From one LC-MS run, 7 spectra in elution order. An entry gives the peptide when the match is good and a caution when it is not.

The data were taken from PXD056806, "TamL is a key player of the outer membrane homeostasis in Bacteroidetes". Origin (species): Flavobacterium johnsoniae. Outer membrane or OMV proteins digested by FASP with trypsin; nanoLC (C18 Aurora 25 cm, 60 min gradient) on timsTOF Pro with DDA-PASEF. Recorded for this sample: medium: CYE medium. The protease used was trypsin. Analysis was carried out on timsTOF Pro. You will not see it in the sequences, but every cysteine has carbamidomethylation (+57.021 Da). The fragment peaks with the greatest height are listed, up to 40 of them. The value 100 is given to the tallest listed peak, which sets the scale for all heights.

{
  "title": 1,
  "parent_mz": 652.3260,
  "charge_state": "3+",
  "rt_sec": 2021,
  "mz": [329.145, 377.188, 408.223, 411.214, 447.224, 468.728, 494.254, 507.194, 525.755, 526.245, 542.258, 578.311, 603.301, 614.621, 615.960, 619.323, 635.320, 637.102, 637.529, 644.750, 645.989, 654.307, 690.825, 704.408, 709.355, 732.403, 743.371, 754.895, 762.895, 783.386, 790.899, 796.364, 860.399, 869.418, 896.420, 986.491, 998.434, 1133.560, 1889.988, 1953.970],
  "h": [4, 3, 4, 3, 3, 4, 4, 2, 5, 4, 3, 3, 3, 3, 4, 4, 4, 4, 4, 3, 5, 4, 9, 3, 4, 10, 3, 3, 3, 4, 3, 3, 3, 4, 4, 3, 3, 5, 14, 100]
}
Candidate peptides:
#1 RVEFSITANDKM(+15.99)VNDAK with an M+1 precursor - 0.65
#2 RVEFSITAN(+0.98)DKM(+15.99)VNDAK - 0.15
#3 other - 0.20
The extra dalton could be deamidation or an isotope peak.
Observed mass: 1953.956 Da (M+1 peak)
Peak annotations under the best match: y4 447.224, y7++ 411.214, y8++ 468.728, y9++ 525.755, b5 619.323, b6 732.403, b10 1133.560, y9-CH4SO 986.491, b7-H2O++ 408.223, b15-NH3++ 860.399, a6 704.408, p-H2O+++ 645.989, p 1953.970

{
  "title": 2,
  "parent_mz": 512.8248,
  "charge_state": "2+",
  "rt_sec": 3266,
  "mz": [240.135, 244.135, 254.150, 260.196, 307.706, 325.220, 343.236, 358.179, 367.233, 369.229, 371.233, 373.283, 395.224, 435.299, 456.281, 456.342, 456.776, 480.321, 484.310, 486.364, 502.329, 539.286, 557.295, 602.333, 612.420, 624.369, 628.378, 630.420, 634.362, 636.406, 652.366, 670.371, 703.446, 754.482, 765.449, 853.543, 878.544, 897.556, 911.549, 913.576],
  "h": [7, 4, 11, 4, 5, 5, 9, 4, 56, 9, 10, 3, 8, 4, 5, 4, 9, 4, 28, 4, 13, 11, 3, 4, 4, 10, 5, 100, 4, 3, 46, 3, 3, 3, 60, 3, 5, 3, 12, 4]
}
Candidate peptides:
#1 LD(-18.01)AIKEILK - 0.85
#2 other - 0.15
Mass error: +2.2 ppm; Share of listed intensity explained: 74%; Backbone bonds with an ion: 6 of 8; Observed mass: 1023.635 Da; Order not fixed by the main ion series: D2-I4
Peak annotations: y2 260.196, y3 373.283, y4 502.329, y5 630.420, y8 911.549, y8++ 456.281, b4 395.224, b6 652.366, b7 765.449, b8 878.544, y4-H2O 484.310, b6-H2O 634.362, a3 254.150, a4 367.233, a6 624.369

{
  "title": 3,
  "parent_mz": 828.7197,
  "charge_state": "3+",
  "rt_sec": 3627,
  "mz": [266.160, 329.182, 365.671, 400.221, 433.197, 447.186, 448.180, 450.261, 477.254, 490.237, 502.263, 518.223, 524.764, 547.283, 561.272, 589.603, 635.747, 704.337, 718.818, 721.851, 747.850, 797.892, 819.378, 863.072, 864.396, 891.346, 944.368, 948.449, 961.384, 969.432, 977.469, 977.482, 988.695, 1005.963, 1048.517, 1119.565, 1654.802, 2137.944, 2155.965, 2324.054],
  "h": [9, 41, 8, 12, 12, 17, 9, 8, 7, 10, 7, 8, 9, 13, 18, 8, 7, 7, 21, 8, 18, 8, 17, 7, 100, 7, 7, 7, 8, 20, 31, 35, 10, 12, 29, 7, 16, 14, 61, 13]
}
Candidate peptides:
#1 TNIFADDNVSSSNAALGT(-18.01)YASNNR - 0.40
#2 other - 0.60
Observed mass: 2483.137 Da
Peak annotations: y4 490.237, y5 561.272, y8 864.396, y9 977.482, y10 1048.517, y10++ 524.764, y14++ 704.337, y15++ 747.850, y19++ 969.432, y21 2155.965, b3 329.182, b5 547.283, y21-H2O 2137.944

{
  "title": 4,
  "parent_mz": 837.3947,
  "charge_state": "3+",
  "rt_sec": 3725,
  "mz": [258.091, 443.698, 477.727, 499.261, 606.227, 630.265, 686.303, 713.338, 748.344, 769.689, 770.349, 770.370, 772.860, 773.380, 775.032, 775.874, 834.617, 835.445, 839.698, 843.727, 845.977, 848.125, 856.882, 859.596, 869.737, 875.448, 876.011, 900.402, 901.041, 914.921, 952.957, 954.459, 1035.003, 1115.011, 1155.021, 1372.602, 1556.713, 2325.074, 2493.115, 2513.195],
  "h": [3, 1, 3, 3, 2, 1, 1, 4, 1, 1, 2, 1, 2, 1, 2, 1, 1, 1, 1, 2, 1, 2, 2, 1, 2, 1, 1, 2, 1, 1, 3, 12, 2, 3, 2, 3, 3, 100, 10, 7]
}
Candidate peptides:
#1 ANPCYTQIHPTCIPVSGDHQSK - 0.60
#2 other - 0.40
Observed mass: 2509.162 Da
Peak annotations: y4 499.261, y9 954.459, y9++ 477.727, y13++ 713.338, y17++ 952.957, y20 2325.074, b5 606.227, b13 1556.713, y14-H2O++ 772.860, b13-NH3++ 770.349, PC internal 258.091

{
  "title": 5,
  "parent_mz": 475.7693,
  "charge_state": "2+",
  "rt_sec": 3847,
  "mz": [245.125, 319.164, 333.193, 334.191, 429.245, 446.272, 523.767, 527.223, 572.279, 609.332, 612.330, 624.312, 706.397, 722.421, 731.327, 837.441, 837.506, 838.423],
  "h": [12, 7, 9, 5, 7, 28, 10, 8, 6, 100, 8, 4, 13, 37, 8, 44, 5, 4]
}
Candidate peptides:
#1 LDIYLASR - 0.99
Mass error: +0.8 ppm; Share of listed intensity explained: 76%; Backbone bonds with an ion: 5 of 7; Taxon: Flavobacterium johnsoniae; Observed mass: 949.524 Da; Specificity: one end was not made by the enzyme; Order not fixed by the main ion series: A6-R8
Peak annotations: y3 333.193, y4 446.272, y5 609.332, y6 722.421, y7 837.441, y2-NH3 245.125, y4-NH3 429.245

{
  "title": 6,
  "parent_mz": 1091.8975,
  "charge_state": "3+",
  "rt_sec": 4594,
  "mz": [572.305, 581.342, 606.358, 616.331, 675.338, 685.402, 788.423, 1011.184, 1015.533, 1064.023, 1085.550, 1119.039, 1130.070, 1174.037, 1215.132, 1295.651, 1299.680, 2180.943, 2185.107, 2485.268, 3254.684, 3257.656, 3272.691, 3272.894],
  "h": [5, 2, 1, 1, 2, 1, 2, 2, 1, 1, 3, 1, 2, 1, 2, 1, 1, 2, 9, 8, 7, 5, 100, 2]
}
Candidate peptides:
#1 IMTSELLGLGLLDKADVQNENPEWPAYKK with an M+1 precursor - 0.40
#2 IMTSELLGLGLLDKADVQN(+0.98)ENPEWPAYKK - 0.10
#3 IMTSELLGLGLLDKADVQ(+0.98)NENPEWPAYKK - 0.05
#4 other - 0.45
Observed mass: 3272.671 Da (M+1 peak)
Peak annotations under the best match: y5 606.358, y22 2485.268, y23++ 1299.680, b6 675.338, b7 788.423, b10 1015.533, y18-H2O++ 1064.023, p-H2O+++ 1085.550, p 3272.691

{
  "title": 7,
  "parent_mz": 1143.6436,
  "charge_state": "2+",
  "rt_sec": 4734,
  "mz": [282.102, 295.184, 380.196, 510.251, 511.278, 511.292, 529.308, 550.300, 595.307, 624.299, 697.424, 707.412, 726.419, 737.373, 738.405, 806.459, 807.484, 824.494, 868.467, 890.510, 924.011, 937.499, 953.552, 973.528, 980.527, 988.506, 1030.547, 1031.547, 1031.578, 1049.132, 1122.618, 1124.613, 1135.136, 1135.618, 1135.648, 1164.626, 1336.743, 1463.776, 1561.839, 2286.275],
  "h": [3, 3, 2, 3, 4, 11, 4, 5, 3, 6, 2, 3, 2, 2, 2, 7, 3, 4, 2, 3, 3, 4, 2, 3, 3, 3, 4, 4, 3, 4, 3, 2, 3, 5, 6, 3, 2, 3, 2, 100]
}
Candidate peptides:
#1 IITNSPVVQGINISLLNTN(+0.98)FK - 0.60
#2 IITNSPVVQGINISLLN(+0.98)TNFK - 0.10
#3 other - 0.30
The doubt is over which residue is modified.
Observed mass: 2285.273 Da
Peak annotations under the best match: y4 510.251, y5 624.299, y6 737.373, y8 937.499, y10 1164.626, y14 1561.839, y19++ 1030.547, b5 529.308, b8 824.494, b5-H2O 511.292, b7-H2O 707.412, p-NH3++ 1135.136, p 2286.275, p-NH3++ 13C 1135.648